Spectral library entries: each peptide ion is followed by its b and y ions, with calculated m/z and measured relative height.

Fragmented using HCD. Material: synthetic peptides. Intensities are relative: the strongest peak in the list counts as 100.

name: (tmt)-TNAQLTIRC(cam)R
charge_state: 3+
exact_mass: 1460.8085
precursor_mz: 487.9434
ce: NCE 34
ms2:
  - {mz: 175.1190, intensity: 50, annotation: "y1"}
  - {mz: 445.2608, intensity: 50, annotation: "b2"}
  - {mz: 516.2979, intensity: 50, annotation: "b3"}
  - {mz: 644.3565, intensity: 100, annotation: "b4"}

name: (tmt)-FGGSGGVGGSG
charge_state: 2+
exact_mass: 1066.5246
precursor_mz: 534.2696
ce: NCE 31
ms2:
  - {mz: 163.0713, intensity: 37, annotation: "y2"}
  - {mz: 220.0928, intensity: 9, annotation: "y3"}
  - {mz: 277.1143, intensity: 7, annotation: "y4"}
  - {mz: 578.3136, intensity: 6, annotation: "b4"}
  - {mz: 635.3350, intensity: 10, annotation: "b5"}
  - {mz: 692.3565, intensity: 100, annotation: "b6"}
  - {mz: 791.4249, intensity: 71, annotation: "b7"}
  - {mz: 848.4464, intensity: 38, annotation: "b8"}
  - {mz: 905.4678, intensity: 31, annotation: "b9"}

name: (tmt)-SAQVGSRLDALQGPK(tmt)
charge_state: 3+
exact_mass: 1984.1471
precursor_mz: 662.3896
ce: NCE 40
ms2:
  - {mz: 237.1679, intensity: 9, annotation: "y2 2+"}
  - {mz: 317.2022, intensity: 34, annotation: "b1"}
  - {mz: 376.2757, intensity: 33, annotation: "y1"}
  - {mz: 388.2393, intensity: 23, annotation: "b2"}
  - {mz: 458.2641, intensity: 23, annotation: "b7 2+"}
  - {mz: 473.3285, intensity: 56, annotation: "y2"}
  - {mz: 514.8062, intensity: 3, annotation: "b8 2+"}
  - {mz: 516.2979, intensity: 63, annotation: "b3"}
  - {mz: 530.3500, intensity: 88, annotation: "y3"}
  - {mz: 572.3196, intensity: 100, annotation: "b9 2+"}
  - {mz: 607.8382, intensity: 15, annotation: "b10 2+"}
  - {mz: 613.8746, intensity: 2, annotation: "y9 2+"}
  - {mz: 615.3663, intensity: 42, annotation: "b4"}
  - {mz: 657.3906, intensity: 4, annotation: "y10 2+"}
  - {mz: 658.4086, intensity: 31, annotation: "y4"}
  - {mz: 664.3802, intensity: 10, annotation: "b11 2+"}
  - {mz: 672.3878, intensity: 22, annotation: "b5"}
  - {mz: 685.9013, intensity: 7, annotation: "y11 2+"}
  - {mz: 728.4095, intensity: 17, annotation: "b12 2+"}
  - {mz: 735.4355, intensity: 8, annotation: "y12 2+"}
  - {mz: 756.9202, intensity: 12, annotation: "b13 2+"}
  - {mz: 759.4199, intensity: 16, annotation: "b6"}
  - {mz: 771.4926, intensity: 16, annotation: "y5"}
  - {mz: 799.4648, intensity: 7, annotation: "y13 2+"}
  - {mz: 805.4466, intensity: 4, annotation: "b14 2+"}
  - {mz: 834.9833, intensity: 13, annotation: "y14 2+"}
  - {mz: 842.5297, intensity: 38, annotation: "y6"}
  - {mz: 915.5209, intensity: 66, annotation: "b7"}
  - {mz: 957.5566, intensity: 10, annotation: "y7"}
  - {mz: 1028.6050, intensity: 2, annotation: "b8"}
  - {mz: 1070.6407, intensity: 8, annotation: "y8"}
  - {mz: 1143.6320, intensity: 17, annotation: "b9"}
  - {mz: 1214.6691, intensity: 7, annotation: "b10"}
  - {mz: 1327.7532, intensity: 6, annotation: "b11"}
  - {mz: 1370.7953, intensity: 2, annotation: "y11"}
  - {mz: 1455.8118, intensity: 6, annotation: "b12"}
  - {mz: 1512.8331, intensity: 7, annotation: "b13"}

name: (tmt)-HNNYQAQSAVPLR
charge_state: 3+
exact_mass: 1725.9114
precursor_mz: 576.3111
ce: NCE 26
ms2:
  - {mz: 175.1190, intensity: 4, annotation: "y1"}
  - {mz: 241.1397, intensity: 2, annotation: "b2 2+"}
  - {mz: 288.2030, intensity: 2, annotation: "y2"}
  - {mz: 298.1611, intensity: 40, annotation: "b3 2+"}
  - {mz: 367.2291, intensity: 5, annotation: "b1"}
  - {mz: 379.6928, intensity: 40, annotation: "b4 2+"}
  - {mz: 385.2558, intensity: 44, annotation: "y3"}
  - {mz: 385.7296, intensity: 3, annotation: "y7 2+"}
  - {mz: 443.7221, intensity: 100, annotation: "b5 2+"}
  - {mz: 479.2406, intensity: 58, annotation: "b6 2+"}
  - {mz: 481.2720, intensity: 7, annotation: "b2"}
  - {mz: 484.3242, intensity: 19, annotation: "y4"}
  - {mz: 543.2699, intensity: 27, annotation: "b7 2+"}
  - {mz: 555.3613, intensity: 28, annotation: "y5"}
  - {mz: 586.7859, intensity: 13, annotation: "b8 2+"}
  - {mz: 595.3150, intensity: 18, annotation: "b3"}
  - {mz: 622.3045, intensity: 5, annotation: "b9 2+"}
  - {mz: 642.3933, intensity: 73, annotation: "y6"}
  - {mz: 758.3783, intensity: 25, annotation: "b4"}
  - {mz: 770.4519, intensity: 44, annotation: "y7"}
  - {mz: 841.4890, intensity: 55, annotation: "y8"}
  - {mz: 886.4369, intensity: 16, annotation: "b5"}
  - {mz: 957.4740, intensity: 15, annotation: "b6"}
  - {mz: 969.5476, intensity: 13, annotation: "y9"}

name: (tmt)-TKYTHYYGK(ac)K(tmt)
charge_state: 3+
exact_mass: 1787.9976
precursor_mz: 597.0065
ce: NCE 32
ms2:
  - {mz: 376.2757, intensity: 47, annotation: "y1"}
  - {mz: 383.7367, intensity: 7, annotation: "y4 2+"}
  - {mz: 430.7450, intensity: 62, annotation: "b5 2+"}
  - {mz: 459.3128, intensity: 19, annotation: "b2"}
  - {mz: 465.2683, intensity: 7, annotation: "y5 2+"}
  - {mz: 512.2767, intensity: 68, annotation: "b6 2+"}
  - {mz: 533.7978, intensity: 23, annotation: "y6 2+"}
  - {mz: 546.3813, intensity: 20, annotation: "y2"}
  - {mz: 593.8083, intensity: 29, annotation: "b7 2+"}
  - {mz: 603.4027, intensity: 89, annotation: "y3"}
  - {mz: 622.3762, intensity: 14, annotation: "b3"}
  - {mz: 707.3718, intensity: 7, annotation: "b9 2+"}
  - {mz: 723.4238, intensity: 31, annotation: "b4"}
  - {mz: 766.4661, intensity: 100, annotation: "y4"}
  - {mz: 860.4828, intensity: 19, annotation: "b5"}
  - {mz: 929.5294, intensity: 42, annotation: "y5"}
  - {mz: 1066.5883, intensity: 6, annotation: "y6"}

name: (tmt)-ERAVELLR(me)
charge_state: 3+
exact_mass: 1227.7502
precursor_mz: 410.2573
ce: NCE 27
ms2:
  - {mz: 189.1346, intensity: 100, annotation: "y1"}
  - {mz: 258.1606, intensity: 52, annotation: "b2 2+"}
  - {mz: 293.6791, intensity: 10, annotation: "b3 2+"}
  - {mz: 302.2187, intensity: 33, annotation: "y2"}
  - {mz: 343.2133, intensity: 7, annotation: "b4 2+"}
  - {mz: 359.2128, intensity: 12, annotation: "b1"}
  - {mz: 407.7346, intensity: 58, annotation: "b5 2+"}
  - {mz: 415.3027, intensity: 70, annotation: "y3"}
  - {mz: 435.7796, intensity: 21, annotation: "y7 2+"}
  - {mz: 464.2767, intensity: 49, annotation: "b6 2+"}
  - {mz: 520.8187, intensity: 49, annotation: "b7 2+"}
  - {mz: 544.3453, intensity: 85, annotation: "y4"}
  - {mz: 643.4138, intensity: 21, annotation: "y5"}
  - {mz: 714.4509, intensity: 22, annotation: "y6"}
  - {mz: 927.5461, intensity: 9, annotation: "b6"}

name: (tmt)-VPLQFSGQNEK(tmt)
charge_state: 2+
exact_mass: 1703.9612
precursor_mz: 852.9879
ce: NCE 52
ms2:
  - {mz: 329.2386, intensity: 100, annotation: "b1"}
  - {mz: 376.2757, intensity: 39, annotation: "y1"}
  - {mz: 426.2914, intensity: 13, annotation: "b2"}
  - {mz: 505.3183, intensity: 11, annotation: "y2"}
  - {mz: 539.3754, intensity: 7, annotation: "b3"}
  - {mz: 619.3613, intensity: 6, annotation: "y3"}
  - {mz: 667.4340, intensity: 3, annotation: "b4"}
  - {mz: 804.4413, intensity: 2, annotation: "y5"}
  - {mz: 891.4733, intensity: 1, annotation: "y6"}